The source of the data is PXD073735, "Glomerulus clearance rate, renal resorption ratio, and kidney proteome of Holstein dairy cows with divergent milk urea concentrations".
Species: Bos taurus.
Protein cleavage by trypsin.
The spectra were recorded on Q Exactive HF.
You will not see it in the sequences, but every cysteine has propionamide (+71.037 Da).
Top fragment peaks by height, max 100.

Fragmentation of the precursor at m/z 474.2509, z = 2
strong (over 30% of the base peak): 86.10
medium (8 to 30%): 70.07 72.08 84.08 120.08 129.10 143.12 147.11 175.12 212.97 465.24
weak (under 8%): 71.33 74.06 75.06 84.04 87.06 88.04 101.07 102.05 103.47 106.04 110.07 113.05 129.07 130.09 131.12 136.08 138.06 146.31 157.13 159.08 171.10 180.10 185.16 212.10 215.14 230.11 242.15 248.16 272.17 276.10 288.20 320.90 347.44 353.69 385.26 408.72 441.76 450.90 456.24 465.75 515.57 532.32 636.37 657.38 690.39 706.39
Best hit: QEGTFLPR
Assignment confidence: 0.98
Formula: C42H66N12O13 | Bond coverage: 5 of 7 | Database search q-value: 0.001 | Species: Bos taurus
Peak labels: 70.07: imm P, 74.06: imm T, 84.04: imm E-H2O, 86.10: imm L/I, 101.07: a1, 102.05: imm E, 120.08: imm F, 159.08: internal GT, 175.12: y1, 230.11: a2, 272.17: y2, 385.26: y3, 465.24: p-H2O²⁺, 532.32: y4, 690.39: y6